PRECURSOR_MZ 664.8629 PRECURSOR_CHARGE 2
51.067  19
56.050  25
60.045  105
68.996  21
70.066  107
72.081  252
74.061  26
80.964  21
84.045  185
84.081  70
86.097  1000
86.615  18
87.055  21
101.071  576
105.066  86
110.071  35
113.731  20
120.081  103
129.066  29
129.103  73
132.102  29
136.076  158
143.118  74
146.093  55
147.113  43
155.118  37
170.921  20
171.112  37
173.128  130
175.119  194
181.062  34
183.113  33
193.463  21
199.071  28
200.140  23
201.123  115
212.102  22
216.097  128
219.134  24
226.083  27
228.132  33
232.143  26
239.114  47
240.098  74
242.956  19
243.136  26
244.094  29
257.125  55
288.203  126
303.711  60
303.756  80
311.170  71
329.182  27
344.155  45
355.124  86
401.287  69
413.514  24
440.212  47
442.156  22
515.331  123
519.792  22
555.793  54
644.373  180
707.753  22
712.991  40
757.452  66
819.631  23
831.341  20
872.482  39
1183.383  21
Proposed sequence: LSQQDIENLLR
Estimated confidence: confident
Not ruled out: none
Mods: none | Theoretical neutral mass: 1327.7096 Da | Error: +1.3 ppm | Cleavages seen: 9 of 10 | Precursor neutral mass: 1327.711 Da | Order taken from the database: L1-S2
Fragment annotation: 175.119 = y_1, 288.203 = y_2, 401.287 = y_3, 515.331 = y_4, 644.373 = y_5, 757.452 = y_6, 872.482 = y_7, 201.123 = b_2, 329.182 = b_3, 555.793 = y_9-H2O 2+, 183.113 = b_2-H2O, 311.170 = b_3-H2O, 440.212 = b_4-NH3, 173.128 = a_2, 200.140 = int(NL-CO), 216.097 = int(SQ), 228.132 = int(NL), 243.136 = int(IE), 244.094 = int(QD), 257.125 = int(QQ), 344.155 = int(SQQ), 60.045 = immonium S, 84.045 = immonium E-H2O, 86.097 = immonium L/I, 87.055 = immonium N, 101.071 = immonium Q

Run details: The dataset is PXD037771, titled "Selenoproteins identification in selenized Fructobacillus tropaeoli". The sample originates from Fructobacillus tropaeoli. Experimental condition: strain: CRL 2034; material: cell-free extract; medium: MRSf; time: 24 h growth; extract: size-exclusion chromatography selenium peak fraction, trypsin digest. Enzyme used for proteolysis: trypsin. For these measurements the instrument was Q Exactive HF and fragmentation was done by HCD.